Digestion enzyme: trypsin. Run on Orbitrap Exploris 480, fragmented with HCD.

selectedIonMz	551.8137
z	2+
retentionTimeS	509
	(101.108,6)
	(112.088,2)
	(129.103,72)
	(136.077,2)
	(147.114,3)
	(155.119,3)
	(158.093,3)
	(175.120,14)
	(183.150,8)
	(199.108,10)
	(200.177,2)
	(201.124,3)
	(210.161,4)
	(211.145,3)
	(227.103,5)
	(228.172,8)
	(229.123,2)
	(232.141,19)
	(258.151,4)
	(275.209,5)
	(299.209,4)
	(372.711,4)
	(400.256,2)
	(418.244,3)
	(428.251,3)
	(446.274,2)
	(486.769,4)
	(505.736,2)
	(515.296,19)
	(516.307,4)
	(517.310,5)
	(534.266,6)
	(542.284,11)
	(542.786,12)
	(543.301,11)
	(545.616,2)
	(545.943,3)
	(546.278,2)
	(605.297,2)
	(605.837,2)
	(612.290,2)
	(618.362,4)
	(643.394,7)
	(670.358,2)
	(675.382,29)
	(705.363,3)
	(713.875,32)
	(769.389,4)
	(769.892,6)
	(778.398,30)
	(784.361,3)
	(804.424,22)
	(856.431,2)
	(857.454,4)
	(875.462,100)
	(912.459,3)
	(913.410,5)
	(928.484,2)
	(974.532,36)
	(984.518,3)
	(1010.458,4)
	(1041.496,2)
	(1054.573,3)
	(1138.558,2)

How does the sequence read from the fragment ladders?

The precursor's neutral mass is 1101.613 Da, given m/z 551.8137 and charge 2+.

We read the y series from the C-terminus, starting from water plus a proton (19.018):
y1 175.120: +156.102 = R
y? 446.274: +271.154 = a gap of unknown composition
y? 517.310: +71.036 = A
y? 618.362: +101.052 = T
y? 675.382: +57.020 = G
y? 804.424: +129.042 = E
y? 875.462: +71.038 = A
y? 974.532: +99.070 = V
How far from the last y ion to MH+? 128.09 = K

The b series goes from the N-terminus, and its starting value is a proton (1.007):
b2 228.172: +227.165 = maybe K + V; order not shown
b3 299.209: +71.037 = A
b4 428.251: +129.042 = E

So far the sequence reads KVAEGTA<271.154>R, with masses in place of the unread parts.

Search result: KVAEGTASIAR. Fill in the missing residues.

271.154: SIA, 271.153 by calculation
The whole peptide comes to 1101.614 Da, against 1101.613 measured.

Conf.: fairly confident
Fragment matches:
  101.108 a1
  112.088 imm. R-NH3
  158.093 y1-NH3
  175.120 y1
  200.177 a2
  201.124 int. SI
  210.161 b2-H2O
  211.145 b2-NH3
  228.172 b2
  299.209 b3
  400.256 a4
  428.251 b4
  446.274 y4
  517.310 y5
  543.301 p-NH3++
  618.362 y6
  675.382 y7
  804.424 y8
  857.454 y9-H2O
  875.462 y9
  974.532 y10